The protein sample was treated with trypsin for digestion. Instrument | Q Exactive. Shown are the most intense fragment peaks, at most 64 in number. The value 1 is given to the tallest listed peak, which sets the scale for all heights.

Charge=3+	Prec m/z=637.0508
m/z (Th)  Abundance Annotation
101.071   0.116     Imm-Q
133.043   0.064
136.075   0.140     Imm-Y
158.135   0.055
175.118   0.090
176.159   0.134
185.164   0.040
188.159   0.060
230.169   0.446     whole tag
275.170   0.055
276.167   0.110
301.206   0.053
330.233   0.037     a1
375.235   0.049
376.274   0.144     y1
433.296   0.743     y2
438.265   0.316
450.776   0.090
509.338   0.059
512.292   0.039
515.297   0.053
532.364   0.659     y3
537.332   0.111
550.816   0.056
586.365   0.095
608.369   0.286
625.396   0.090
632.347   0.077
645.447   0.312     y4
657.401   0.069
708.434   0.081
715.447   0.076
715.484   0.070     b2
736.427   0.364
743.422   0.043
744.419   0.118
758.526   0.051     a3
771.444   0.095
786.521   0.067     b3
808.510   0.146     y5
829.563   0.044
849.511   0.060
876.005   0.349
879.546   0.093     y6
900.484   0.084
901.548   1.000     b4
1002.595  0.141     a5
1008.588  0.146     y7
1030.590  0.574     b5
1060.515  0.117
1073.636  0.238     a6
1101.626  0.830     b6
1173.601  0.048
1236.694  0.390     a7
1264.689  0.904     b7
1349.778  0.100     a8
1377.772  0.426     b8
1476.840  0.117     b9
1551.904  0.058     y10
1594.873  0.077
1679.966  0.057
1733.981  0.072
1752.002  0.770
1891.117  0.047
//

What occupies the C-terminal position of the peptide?
It is lysine (K).

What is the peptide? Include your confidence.
#1 [+229.1629]-QK[+229.1629]ADEAYLVGK[+229.1629] [0.99]

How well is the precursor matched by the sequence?
Calc. m/z 637.0502, error +0.9 ppm.

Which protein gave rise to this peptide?
Pyruvate carboxylase (NEMVEDRAFT_v1g178585, A7RIZ1), residues 91 to 101 (not unique: other genes encoding it, 2).

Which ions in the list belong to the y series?
y1, y2, y3, y4, y5, y6, y7 and y10.

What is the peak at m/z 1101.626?
The ion at m/z 1101.626 is b6, corresponding to the first 6 residues (QKADEA), charge 1+.